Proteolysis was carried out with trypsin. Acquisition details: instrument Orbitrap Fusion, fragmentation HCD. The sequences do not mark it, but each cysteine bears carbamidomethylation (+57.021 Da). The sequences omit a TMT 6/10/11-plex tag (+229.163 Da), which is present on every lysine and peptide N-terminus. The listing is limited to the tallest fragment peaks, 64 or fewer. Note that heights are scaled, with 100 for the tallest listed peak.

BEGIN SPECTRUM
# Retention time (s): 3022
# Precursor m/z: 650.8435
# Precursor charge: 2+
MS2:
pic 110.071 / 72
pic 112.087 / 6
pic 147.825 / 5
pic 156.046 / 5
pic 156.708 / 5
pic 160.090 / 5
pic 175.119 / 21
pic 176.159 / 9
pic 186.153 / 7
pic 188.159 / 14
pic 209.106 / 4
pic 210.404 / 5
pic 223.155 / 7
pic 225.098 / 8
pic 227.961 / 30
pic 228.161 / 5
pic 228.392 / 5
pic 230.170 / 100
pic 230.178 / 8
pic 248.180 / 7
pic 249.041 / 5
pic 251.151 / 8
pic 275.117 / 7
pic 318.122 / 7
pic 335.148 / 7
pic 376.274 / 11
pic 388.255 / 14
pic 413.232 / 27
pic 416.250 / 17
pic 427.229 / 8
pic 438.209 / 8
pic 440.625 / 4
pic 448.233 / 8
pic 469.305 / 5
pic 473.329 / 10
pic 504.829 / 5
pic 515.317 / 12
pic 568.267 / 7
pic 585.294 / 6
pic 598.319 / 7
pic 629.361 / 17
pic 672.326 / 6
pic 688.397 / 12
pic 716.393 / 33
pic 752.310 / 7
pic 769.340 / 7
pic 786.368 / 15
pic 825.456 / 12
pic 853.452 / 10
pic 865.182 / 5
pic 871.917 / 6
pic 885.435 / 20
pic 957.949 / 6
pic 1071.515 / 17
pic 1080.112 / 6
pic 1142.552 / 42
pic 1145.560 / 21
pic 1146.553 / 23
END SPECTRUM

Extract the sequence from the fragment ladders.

The precursor sits at m/z 650.8435 with charge 2+, so the neutral mass is 1299.672 Da.

Beginning at water plus a proton (19.018), read the y ions from the C-terminus:
y1 175.119: +156.101 = R
y2 335.148: +160.029 = C(+57.02)
y3 448.233: +113.085 = L/I
y4 585.294: +137.061 = H
y5 672.326: +87.032 = S
y6 786.368: +114.042 = N
y7 885.435: +99.067 = V
Taking the last y ion from MH+ leaves 415.24 = W with the terminal +229.16

b series, read from the N-terminus, starting from a proton (1.007):
b1 416.250: +415.243 = W with the terminal +229.16
b2 515.317: +99.067 = V
b3 629.361: +114.044 = N
b4 716.393: +87.032 = S
b5 853.452: +137.059 = H
The gap from the last b ion to the whole peptide (MH+, less water) is 429.22, which corresponds to an unread stretch

The peptide that matches is WVNSHLCR, with a calculated mass of 1299.671 Da. The steps do not tell L from I, so the letters chosen there are not shown by the ladders.

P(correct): 0.99
Fragment annotation:
175.119 y1
335.148 y2
448.233 y3
585.294 y4
672.326 y5
786.368 y6
885.435 y7
416.250 b1
515.317 b2
629.361 b3
716.393 b4
853.452 b5
427.229 b5(2+)
318.122 y2-NH3
568.267 y4-NH3
769.340 y6-NH3
388.255 a1
688.397 a4
825.456 a5
438.209 internal VNSH
110.071 imm. H
112.087 imm. R-NH3
230.170 whole tag